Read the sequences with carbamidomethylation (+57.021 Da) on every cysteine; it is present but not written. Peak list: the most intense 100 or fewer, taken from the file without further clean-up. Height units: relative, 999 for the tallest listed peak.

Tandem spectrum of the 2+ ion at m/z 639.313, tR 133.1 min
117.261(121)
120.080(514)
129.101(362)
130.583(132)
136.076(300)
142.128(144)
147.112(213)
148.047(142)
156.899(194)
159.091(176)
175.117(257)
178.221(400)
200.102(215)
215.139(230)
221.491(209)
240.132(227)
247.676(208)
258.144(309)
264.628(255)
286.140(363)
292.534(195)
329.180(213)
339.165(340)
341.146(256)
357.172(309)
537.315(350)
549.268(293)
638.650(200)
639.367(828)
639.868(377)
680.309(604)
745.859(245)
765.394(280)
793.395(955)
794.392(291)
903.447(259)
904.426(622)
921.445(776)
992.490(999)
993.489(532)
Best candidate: DGLAQLMCELK
Match probability: 0.99
Other candidates: none found
Calculated mass: 1276.6155 Da
Bonds covered: 6 of 10
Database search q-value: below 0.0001
Protein match: Bifunctional epoxide hydrolase 2 (EPHX2, P34913)
Protein positions: 134-144
Species: Homo sapiens
Residues whose order the peaks leave open: D1-L3, C8-L10
Annotated peaks:
y8 992.490
y6 793.395
y7 921.445
y7-NH3 904.426
y5 680.309
y8 iso1 993.489
b3 286.140
y1-H2O 129.101
b4-H2O 339.165
a3 258.144
b4 357.172
y4 549.268
y6 iso1 794.392
y7-H2O 903.447
internal-AQ 200.102
y1 147.112
a4 329.180

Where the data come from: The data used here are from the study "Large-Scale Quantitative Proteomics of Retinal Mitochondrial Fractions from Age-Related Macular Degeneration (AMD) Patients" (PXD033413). Derived from Homo sapiens. For digestion, trypsin was used. Instrument = Orbitrap Fusion Lumos.